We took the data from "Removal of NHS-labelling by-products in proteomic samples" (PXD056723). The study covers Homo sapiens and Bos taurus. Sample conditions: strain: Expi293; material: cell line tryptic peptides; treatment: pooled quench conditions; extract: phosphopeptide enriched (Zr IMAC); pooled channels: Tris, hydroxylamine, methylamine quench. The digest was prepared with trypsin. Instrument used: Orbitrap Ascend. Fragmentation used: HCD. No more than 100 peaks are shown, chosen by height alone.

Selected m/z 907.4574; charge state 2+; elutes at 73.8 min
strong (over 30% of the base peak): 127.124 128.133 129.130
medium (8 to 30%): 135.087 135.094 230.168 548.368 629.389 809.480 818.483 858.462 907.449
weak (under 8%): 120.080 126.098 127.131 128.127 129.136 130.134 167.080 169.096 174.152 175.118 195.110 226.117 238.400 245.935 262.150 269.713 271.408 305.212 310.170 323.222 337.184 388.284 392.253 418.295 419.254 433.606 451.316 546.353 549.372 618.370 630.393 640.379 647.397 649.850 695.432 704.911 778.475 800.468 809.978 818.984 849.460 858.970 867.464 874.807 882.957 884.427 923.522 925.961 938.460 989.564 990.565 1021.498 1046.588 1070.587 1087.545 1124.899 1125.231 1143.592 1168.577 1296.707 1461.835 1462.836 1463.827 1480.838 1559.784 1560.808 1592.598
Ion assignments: 451.316 -> y1 +K(tmtpro); 548.368 -> y2 +P; 695.432 -> y3 +F; 1087.545 -> y6 +PNT(ph); 418.295 -> b1 +(tmtpro)-L; 546.353 -> b2 +Q; 938.460 -> b5 +T(ph)PN; 778.475 -> y4-98; 989.564 -> y6-98; 629.389 -> b3-98; 1021.498 -> b6-98; 858.462 -> prec-98^2; 907.449 -> prec^2; 120.080 -> immonium F; 305.212 -> tag ion; 127.124 -> tag reporter; 127.131 -> tag reporter; 128.127 -> tag reporter; 128.133 -> tag reporter; 129.130 -> tag reporter; 129.136 -> tag reporter; 130.134 -> tag reporter; 549.372 -> y2 M+1; 630.393 -> b3-98 M+1; 858.970 -> prec-98^2 M+1; 990.565 -> y6-98 M+1
Hits:
* (tmtpro)-LQT(ph)PNT(ph)FPK(tmtpro): 99%
Modified residues: a TMTpro tag on the N-terminus, phosphorylation on T3, phosphorylation on T6 and a TMTpro tag on K9
Molecular formula: C64[13C]14H128N14[15N]4O26P2
Calculated monoisotopic mass: 1812.9073 Da
Error: -3.9 ppm
Matched intensity: 73%
From protein: Nucleolar and coiled-body phosphoprotein 1 (NOLC1, Q14978)
Organism: Homo sapiens